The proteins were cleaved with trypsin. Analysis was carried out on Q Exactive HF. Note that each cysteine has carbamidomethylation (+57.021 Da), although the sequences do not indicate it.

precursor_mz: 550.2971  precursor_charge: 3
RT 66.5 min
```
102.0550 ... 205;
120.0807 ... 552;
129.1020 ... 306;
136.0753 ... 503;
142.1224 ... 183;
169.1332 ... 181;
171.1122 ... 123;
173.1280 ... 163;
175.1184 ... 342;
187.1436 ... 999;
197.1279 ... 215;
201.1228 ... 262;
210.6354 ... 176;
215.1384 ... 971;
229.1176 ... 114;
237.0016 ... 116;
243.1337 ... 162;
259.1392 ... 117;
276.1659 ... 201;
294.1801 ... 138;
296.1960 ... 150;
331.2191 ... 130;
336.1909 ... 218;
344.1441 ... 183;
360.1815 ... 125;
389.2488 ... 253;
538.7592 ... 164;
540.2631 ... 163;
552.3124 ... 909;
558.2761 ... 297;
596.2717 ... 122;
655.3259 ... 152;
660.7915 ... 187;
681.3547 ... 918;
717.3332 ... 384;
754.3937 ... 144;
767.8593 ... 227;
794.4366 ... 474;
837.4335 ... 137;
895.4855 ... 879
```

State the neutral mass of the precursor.
It is 1647.869 Da, since (m/z − 1.00728) × 3 gives that value.

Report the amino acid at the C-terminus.
Arginine, written R.

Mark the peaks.
y1 at 175.1184; y2 at 276.1659; y3 at 389.2488; y4 at 552.3124; y5 at 681.3547; y6 at 794.4366; y7 at 895.4855; b2 at 215.1384; b5 at 558.2761; b6 at 655.3259; b7 at 754.3937; y2-NH3 at 259.1392; b2-H2O at 197.1279; b3-H2O at 296.1960; b5-H2O at 540.2631; b8-H2O at 837.4335; a2 at 187.1436; int(TV-CO) at 173.1280; int(TV) at 201.1228; int(VE) at 229.1176; int(LE) at 243.1337; int(VED) at 344.1441; immonium E at 102.0550; immonium Y at 136.0753

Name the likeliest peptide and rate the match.
LTVEDPVTLEYITR (confidence 0.99)

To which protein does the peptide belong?
Proteasome subunit alpha type (LOC116288513, A0A6P8HEY4, Actinia tenebrosa), residues 99 to 112.